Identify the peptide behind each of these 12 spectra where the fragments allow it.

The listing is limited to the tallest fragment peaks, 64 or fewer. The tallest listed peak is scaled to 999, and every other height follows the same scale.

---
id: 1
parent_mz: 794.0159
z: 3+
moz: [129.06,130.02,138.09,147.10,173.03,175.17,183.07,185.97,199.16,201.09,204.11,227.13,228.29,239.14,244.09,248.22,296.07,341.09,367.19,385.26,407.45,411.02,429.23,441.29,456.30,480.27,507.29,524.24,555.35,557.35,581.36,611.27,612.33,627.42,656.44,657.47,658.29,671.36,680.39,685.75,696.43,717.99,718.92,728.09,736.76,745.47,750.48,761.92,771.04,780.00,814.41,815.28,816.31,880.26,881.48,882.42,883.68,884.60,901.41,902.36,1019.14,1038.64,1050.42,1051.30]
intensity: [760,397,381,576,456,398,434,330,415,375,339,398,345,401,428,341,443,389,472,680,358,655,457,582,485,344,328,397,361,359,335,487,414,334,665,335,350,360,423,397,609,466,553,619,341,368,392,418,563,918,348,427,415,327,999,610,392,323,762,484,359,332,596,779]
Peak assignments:
147.10 y1 +K
248.22 y2 +T
385.26 y3 +H
814.41 y7
901.41 y8 +S
1038.64 y9 +H
736.76 y14++
780.00 y15++ +S
880.26 y17++ +SL
507.29 b4
524.24 b5-H3PO4
611.27 b6-H3PO4
183.07 a2
902.36 y8 iso1
Interpretation: LPS[+79.9663]EDSLSSASTSHSENSVHTK
Est. probability: 85%
Close rivals: none
Mass error: +1.3 ppm
Taxon: Mus musculus

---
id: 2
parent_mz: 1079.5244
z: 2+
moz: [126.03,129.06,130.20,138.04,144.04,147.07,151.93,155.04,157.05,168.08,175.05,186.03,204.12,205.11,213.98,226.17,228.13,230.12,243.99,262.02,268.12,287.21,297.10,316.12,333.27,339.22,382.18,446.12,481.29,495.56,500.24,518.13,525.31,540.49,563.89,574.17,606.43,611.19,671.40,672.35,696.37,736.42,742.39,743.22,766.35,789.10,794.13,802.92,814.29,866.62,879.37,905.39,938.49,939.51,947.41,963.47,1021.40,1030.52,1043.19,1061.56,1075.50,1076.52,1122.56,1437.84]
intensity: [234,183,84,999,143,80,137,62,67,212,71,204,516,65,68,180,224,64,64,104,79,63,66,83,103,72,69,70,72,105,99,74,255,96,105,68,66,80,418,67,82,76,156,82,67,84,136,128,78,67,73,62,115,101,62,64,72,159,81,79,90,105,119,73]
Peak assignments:
147.07 y1 +K
262.02 y2 +D
333.27 y3 +A
446.12 y4 +I
574.17 y6 +GA
671.40 y7 +P
742.39 y8 +A
938.49 y10 +PV
1075.50 y11 +H
1437.84 y14 +PHQ
802.92 y15++ +S[+79.9663]
228.13 b2 +VQ
129.06 y1-H2O
316.12 y3-NH3
500.24 y5-NH3
866.62 y17-H3PO4++
1122.56 b10-H3PO4
672.35 y7 iso1
743.22 y8 iso1
Interpretation: VQTPQS[+79.9663]PHQHPVAPGAIADK
Est. probability: 80%
Close rivals: VQT[+79.9663]PQSPHQHPVAPGAIADK, 20%
The doubt is over which residue is modified.
Taxon: Mus musculus

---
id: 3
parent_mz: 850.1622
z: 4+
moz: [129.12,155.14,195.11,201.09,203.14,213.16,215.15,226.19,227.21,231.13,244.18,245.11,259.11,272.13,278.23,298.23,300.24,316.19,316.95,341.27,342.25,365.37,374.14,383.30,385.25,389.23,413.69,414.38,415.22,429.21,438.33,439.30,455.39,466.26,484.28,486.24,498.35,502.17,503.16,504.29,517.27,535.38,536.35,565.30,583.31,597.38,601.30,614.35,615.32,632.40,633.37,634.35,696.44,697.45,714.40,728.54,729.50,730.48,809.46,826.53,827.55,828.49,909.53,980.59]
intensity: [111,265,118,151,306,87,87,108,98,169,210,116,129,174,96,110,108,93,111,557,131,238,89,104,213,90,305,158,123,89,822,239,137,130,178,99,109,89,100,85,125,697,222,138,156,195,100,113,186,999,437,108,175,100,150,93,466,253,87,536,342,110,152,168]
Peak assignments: none
Interpretation: none found

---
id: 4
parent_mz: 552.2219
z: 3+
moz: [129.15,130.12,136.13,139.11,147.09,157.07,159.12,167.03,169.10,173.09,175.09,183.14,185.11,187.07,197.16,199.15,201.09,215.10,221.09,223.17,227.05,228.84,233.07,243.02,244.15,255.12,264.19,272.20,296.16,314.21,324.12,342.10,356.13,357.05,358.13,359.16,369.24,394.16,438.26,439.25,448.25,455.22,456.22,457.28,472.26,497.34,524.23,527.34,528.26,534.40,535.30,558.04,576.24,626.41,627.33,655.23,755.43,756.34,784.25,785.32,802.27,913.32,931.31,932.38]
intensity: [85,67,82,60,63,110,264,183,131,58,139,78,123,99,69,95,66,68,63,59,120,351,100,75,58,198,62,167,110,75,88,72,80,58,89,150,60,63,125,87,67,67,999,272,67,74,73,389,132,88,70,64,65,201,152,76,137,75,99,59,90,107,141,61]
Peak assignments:
175.09 y1 +R
272.20 y2 +P
359.16 y3 +S
456.22 y4 +P
228.84 y4++
527.34 y5 +A
264.19 y5++
626.41 y6 +V
755.43 y7 +E
157.07 y1-H2O
255.12 y2-NH3
438.26 y4-H2O
369.24 y7-H2O++
243.02 b2-H2O
358.13 b3-H2O
576.24 b5-H3PO4
802.27 b7-H3PO4
931.31 b8-H3PO4
233.07 a2
457.28 y4 iso1
528.26 y5 iso1
756.34 y7 iso1
932.38 b8-H3PO4 iso1
Interpretation: EMDMS[+79.9663]PEEVAPSPR
Est. probability: 99%
Close rivals: none
Mass error: +1.4 ppm
Taxon: Mus musculus

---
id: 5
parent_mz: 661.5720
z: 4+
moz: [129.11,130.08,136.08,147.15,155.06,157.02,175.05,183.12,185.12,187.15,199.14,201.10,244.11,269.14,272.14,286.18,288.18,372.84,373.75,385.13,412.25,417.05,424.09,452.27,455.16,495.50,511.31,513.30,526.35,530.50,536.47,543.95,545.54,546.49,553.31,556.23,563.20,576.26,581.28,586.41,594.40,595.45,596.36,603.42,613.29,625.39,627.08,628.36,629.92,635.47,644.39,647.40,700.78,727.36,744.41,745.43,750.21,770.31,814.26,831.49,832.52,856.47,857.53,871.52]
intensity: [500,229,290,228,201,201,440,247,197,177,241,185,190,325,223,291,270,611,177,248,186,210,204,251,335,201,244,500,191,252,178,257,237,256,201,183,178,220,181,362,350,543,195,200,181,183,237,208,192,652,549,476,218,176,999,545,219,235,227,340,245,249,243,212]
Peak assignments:
175.05 y1 +R
288.18 y2 +L
647.40 y5 +TEE
744.41 y6 +P
372.84 y6++
831.49 y7 +S
286.18 b2 +ER
511.31 b4 +PK
644.39 b11++
871.52 b15++
727.36 y6-NH3
269.14 b2-NH3
594.40 b5-H3PO4
495.50 b9-H3PO4++
595.45 b11-H3PO4++
635.47 b11-H2O++
745.43 y6 iso1
Interpretation: ERPKT[+79.9663]PPSNLSPIEDASPTEELR
Est. probability: 75%
Close rivals: ERPKTPPS[+79.9663]NLSPIEDASPTEELR, 15%; ERPKTPPSNLS[+79.9663]PIEDASPTEELR, 10%
The doubt is over which residue is modified.
Taxon: Mus musculus

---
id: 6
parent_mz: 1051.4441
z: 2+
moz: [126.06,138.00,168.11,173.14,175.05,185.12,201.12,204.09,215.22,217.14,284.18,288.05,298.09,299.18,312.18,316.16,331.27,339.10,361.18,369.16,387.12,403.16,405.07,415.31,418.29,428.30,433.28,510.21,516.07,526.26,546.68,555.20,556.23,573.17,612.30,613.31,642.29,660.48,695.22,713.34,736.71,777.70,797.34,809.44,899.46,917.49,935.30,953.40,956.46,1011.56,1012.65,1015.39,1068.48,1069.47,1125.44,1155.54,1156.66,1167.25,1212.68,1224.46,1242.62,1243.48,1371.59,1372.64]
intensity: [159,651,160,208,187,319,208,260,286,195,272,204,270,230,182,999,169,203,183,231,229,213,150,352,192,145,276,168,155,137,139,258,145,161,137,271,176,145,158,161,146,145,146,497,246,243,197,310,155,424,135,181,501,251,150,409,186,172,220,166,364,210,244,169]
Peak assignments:
175.05 y1 +R
516.07 y4 +SSS[+79.9663]
433.28 b4
331.27 y3-H3PO4
418.29 y4-H3PO4
642.29 y6-H3PO4
713.34 y7-H3PO4
1011.56 y10-H3PO4
1068.48 y11-H3PO4
1155.54 y12-H3PO4
1242.62 y13-H3PO4
1371.59 y14-H3PO4
215.22 b2-H2O
316.16 b3-H2O
415.31 b4-H2O
405.07 a4
555.20 y5-H3PO4 or y10++
1012.65 y10-H3PO4 iso1
1069.47 y11-H3PO4 iso1
1156.66 y12-H3PO4 iso1
1243.48 y13-H3PO4 iso1
1372.64 y14-H3PO4 iso1
Interpretation: MTTVLSESSGPSNASHSSS[+79.9663]R
Est. probability: 35%
Close rivals: MTTVLSESSGPSNASHS[+79.9663]SSR, 25%; MTTVLSESSGPSNAS[+79.9663]HSSSR, 20%; MTTVLSESSGPSNASHSS[+79.9663]SR, 15%
The doubt is over which residue is modified.
Taxon: Mus musculus

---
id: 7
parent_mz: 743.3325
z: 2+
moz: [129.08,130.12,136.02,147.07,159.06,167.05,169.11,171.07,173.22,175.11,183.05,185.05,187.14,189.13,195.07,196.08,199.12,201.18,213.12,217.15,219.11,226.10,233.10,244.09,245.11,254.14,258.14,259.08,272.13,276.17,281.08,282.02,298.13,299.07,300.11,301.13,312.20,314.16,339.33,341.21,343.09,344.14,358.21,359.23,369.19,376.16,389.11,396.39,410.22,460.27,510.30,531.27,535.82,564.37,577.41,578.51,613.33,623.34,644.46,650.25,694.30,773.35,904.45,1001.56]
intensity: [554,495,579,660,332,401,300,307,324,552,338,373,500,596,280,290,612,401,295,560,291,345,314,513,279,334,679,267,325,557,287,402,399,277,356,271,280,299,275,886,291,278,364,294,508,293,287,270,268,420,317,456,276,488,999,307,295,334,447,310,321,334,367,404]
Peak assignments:
147.07 y1 +K
276.17 y2 +E
389.11 y3 +L
460.27 y4 +A
531.27 y5 +A
644.46 y6 +L
773.35 y7 +E
904.45 y8 +M
1001.56 y9 +P
217.15 b2 +DT
129.08 y1-H2O
535.82 y10-H3PO4++
199.12 b2-H2O
300.11 b3-H2O
189.13 a2
694.30 prec-H3PO4++
Interpretation: DTTS[+79.9663]PMELAALEK
Est. probability: 98%
Close rivals: none
Mass error: +2.3 ppm
Taxon: Mus musculus

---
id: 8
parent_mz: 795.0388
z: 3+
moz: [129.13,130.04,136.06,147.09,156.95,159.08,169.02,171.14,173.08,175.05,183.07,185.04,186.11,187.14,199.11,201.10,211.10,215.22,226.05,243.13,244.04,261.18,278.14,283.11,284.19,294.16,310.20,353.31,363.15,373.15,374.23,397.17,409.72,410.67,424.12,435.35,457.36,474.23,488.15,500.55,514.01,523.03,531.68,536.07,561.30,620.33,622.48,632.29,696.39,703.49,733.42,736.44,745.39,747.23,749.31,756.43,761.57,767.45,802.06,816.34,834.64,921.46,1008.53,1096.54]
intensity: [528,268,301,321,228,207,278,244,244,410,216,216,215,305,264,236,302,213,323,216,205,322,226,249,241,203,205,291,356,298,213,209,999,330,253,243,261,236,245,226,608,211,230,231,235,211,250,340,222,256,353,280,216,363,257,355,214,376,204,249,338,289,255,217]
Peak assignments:
147.09 y1 +K
261.18 y2 +N
474.23 y4 +NV
561.30 y5 +S
632.29 y6 +A
733.42 y7 +T
921.46 y9 +ST
1008.53 y10 +S
211.10 b2 +LP
310.20 b3 +V
397.17 b4 +S
129.13 y1-H2O
243.13 y2-H2O
767.45 b8-H3PO4
183.07 a2
Interpretation: LPVSVDSS[+79.9663]PPTAGSSSTTASNVNK
Est. probability: 45%
Close rivals: LPVSVDS[+79.9663]SPPTAGSSSTTASNVNK, 20%; LPVSVDSSPPTAGS[+79.9663]SSTTASNVNK, 15%; LPVSVDSSPPT[+79.9663]AGSSSTTASNVNK, 15%
The doubt is over which residue is modified.
Taxon: Mus musculus

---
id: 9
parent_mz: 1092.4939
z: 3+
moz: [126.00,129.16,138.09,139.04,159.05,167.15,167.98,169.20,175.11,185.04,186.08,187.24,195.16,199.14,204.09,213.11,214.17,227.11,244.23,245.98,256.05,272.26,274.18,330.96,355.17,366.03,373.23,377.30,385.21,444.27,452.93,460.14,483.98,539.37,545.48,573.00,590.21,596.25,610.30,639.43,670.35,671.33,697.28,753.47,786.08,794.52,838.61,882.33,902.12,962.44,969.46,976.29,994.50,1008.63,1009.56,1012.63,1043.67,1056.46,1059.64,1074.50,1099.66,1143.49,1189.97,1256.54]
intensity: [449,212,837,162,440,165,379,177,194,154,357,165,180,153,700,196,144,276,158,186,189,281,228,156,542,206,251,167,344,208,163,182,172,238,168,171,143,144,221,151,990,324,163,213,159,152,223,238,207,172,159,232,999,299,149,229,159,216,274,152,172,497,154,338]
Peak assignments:
175.11 y1 +R
272.26 y2 +P
444.27 y4 +AT
670.35 y6 +PE
753.47 y7-H3PO4
377.30 y7-H3PO4++
882.33 y8-H3PO4
962.44 y8-H2O
1056.46 y10-H3PO4
1143.49 y11-H3PO4
1256.54 y12-H3PO4
355.17 b3-H2O or y3-H2O
373.23 y3 or b3
969.46 y9-H3PO4 or y18++
1189.97 y22++ or y23-H3PO4++
159.05 Imm-W
671.33 y6 iso1
Interpretation: VSWENPSPEKPSAPESAQLSSSET[+79.9663]PEATPR
Est. probability: 80%
Close rivals: VSWENPSPEKPSAPESAQLS[+79.9663]SSETPEATPR, 5%
The doubt is over which residue is modified.
Taxon: Mus musculus

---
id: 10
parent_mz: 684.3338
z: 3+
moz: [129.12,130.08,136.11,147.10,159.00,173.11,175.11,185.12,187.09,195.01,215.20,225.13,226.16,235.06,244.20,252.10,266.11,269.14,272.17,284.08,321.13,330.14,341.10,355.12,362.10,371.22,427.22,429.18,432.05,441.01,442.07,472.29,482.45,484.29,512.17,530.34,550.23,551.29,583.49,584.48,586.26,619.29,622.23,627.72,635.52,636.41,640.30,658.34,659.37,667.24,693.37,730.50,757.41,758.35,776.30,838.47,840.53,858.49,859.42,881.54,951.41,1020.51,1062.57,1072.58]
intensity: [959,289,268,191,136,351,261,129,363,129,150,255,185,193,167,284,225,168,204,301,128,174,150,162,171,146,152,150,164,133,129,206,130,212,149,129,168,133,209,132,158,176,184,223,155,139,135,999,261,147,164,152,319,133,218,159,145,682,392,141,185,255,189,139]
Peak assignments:
147.10 y1 +K
284.08 y2 +H
371.22 y3 +S
472.29 y4 +T
658.34 y6 +GE
757.41 y7 +V
858.49 y8 +T
1072.58 y10 +TI
159.00 b2 +GT
129.12 y1-H2O
640.30 y6-H2O
269.14 b3-H2O
550.23 b6-H3PO4
136.11 Imm-Y
659.37 y6 iso1
758.35 y7 iso1
859.42 y8 iso1
Interpretation: GTKPPS[+79.9663]PYATITVGETSHK
Est. probability: 85%
Close rivals: GT[+79.9663]KPPSPYATITVGETSHK, 5%
The doubt is over which residue is modified.
Mass error: +1.1 ppm
Taxon: Mus musculus

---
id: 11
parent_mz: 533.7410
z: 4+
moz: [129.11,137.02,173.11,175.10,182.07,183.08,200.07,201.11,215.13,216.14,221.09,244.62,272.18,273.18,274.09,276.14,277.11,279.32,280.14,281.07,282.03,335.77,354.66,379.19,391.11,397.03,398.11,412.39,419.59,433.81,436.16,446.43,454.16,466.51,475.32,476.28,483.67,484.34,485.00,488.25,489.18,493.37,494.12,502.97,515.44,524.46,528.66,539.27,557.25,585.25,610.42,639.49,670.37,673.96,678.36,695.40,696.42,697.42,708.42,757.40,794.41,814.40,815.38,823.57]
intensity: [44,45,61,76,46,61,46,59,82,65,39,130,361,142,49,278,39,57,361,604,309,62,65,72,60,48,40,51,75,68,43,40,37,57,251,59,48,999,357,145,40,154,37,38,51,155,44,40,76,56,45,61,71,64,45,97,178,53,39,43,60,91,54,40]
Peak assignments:
175.10 y1 +R
276.14 y2 +T
391.11 y3 +D
488.25 y4 +P
244.62 y4++
201.11 b2 +LS
493.37 b15+++
557.25 y5-H3PO4
670.37 y6-H3PO4
757.40 y7-H3PO4
814.40 y8-H3PO4
183.08 b2-H2O
173.11 a2
489.18 y4 iso1
815.38 y8-H3PO4 iso1
Interpretation: LSQSVHHGASSEGSLS[+79.9663]PDTR
Est. probability: 95%
Close rivals: none
Mass error: +0.8 ppm
Taxon: Mus musculus

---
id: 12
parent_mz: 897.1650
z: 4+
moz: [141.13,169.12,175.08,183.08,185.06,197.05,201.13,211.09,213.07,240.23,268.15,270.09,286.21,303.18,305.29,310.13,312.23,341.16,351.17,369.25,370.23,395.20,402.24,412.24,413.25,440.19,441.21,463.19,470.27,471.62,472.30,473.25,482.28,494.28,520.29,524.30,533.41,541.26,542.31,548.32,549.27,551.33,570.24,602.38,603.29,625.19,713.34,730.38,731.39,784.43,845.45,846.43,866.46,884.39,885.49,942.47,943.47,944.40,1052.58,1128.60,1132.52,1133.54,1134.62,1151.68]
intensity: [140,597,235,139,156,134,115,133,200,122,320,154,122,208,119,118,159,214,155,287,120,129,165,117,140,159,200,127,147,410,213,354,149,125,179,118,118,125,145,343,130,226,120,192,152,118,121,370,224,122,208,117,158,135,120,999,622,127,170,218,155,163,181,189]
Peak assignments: none
Interpretation: unknown

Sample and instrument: organism=Mus musculus. The spectra were recorded on Orbitrap Fusion Lumos. The fragment scans are low resolution (about ±0.5 m/z).